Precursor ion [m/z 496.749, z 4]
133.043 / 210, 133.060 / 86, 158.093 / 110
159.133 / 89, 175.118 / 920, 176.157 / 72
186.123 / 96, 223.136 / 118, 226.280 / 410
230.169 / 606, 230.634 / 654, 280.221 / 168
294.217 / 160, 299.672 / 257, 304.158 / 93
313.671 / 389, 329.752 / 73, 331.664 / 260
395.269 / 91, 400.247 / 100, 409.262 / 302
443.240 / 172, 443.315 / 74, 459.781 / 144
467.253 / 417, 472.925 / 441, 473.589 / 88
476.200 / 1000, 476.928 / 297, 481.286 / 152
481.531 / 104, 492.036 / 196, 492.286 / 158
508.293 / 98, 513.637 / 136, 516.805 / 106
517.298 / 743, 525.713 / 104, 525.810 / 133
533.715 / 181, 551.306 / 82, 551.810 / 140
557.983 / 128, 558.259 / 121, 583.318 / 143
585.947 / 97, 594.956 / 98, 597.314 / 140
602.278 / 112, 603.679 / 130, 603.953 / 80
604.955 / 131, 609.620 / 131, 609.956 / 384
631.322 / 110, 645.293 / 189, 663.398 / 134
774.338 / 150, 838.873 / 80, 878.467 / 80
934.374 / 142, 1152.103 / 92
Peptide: [+229.1629]-TK[+229.1629]ETN[+0.9840]C[+57.0215]ESDRER, near certain
Calculated mass: 1982.9733 Da; Taxon: Homo sapiens; Observed mass: 1982.967 Da; Residues the ladder does not order: T1-E3, S8-D9
What each peak is: {"y1": 175.12, "y2": 304.16, "y3++": 230.63, "y5++": 331.66, "y7++": 476.20, "y8++": 533.72, "b3++": 409.26, "b4++": 459.78, "b5++": 517.30, "b6++": 597.31, "b11+++": 603.95, "y1-NH3": 158.09, "y4-NH3": 558.26, "y5-NH3": 645.29, "y6-NH3": 774.34, "y7-NH3": 934.37, "b5-H2O++": 508.29, "immonium C(cam)": 133.04, "whole tag": 230.17}

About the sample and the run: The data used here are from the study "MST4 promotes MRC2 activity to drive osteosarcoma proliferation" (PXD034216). Derived from Homo sapiens. Cell pellets lysed in SDT buffer, FASP trypsin digestion, TMT 6-plex labelling, high-pH reverse-phase fractionation, nanoLC C18 separation, Orbitrap data-dependent top10 HCD acquisition in positive mode. Recorded for this sample: strain: SaOS-2; material: osteosarcoma cells; tmt mix: MST4 overexpression and empty vector control, three replicates each. Digestion was done with trypsin. Setup: Orbitrap Fusion, HCD.